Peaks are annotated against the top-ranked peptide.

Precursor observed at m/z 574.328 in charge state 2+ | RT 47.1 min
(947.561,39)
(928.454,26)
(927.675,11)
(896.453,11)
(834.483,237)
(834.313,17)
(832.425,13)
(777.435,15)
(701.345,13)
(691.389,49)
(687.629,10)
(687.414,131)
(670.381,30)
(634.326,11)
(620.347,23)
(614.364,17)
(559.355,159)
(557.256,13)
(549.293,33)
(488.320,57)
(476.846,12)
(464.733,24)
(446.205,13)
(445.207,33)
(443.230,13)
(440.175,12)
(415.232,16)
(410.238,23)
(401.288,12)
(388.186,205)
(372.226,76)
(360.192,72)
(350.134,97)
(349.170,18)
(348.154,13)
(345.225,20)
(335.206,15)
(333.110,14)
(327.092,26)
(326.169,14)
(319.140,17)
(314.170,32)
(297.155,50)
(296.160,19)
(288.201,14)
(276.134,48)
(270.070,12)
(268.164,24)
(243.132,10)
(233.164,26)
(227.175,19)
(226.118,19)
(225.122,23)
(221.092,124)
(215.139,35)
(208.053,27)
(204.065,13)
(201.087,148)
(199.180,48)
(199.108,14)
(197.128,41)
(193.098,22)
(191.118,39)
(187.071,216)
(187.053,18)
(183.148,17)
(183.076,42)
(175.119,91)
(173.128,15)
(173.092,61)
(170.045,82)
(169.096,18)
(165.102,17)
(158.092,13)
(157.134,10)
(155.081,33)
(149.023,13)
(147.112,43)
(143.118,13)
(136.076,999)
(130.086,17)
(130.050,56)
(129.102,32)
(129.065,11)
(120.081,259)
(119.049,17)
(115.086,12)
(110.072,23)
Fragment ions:
- Imm-F, 120.081
- y1-NH3, 158.092
- a2, 173.092
- y1, 175.119
- b2-H2O, 183.076
- b2, 201.087
- y2, 288.201
- b3-H2O, 296.160
- b3, 314.170
- y6-H2O 2+, 335.206
- y3, 401.288
- b4-H2O, 443.230
- y4, 488.320
- y5, 559.355
- y6-NH3, 670.381
- y6, 687.414
- y7, 834.483
- y8, 947.561
Call: EAIFQASLLR
Match probability: 0.99
Modifications: none
Formula: C52H86N14O15
Intensity explained: 30%
Bond coverage: 8 of 9
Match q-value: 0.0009
Measured neutral mass: 1146.641 Da

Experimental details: The protease used was trypsin. The instrument was Q Exactive, and the fragmentation method was HCD.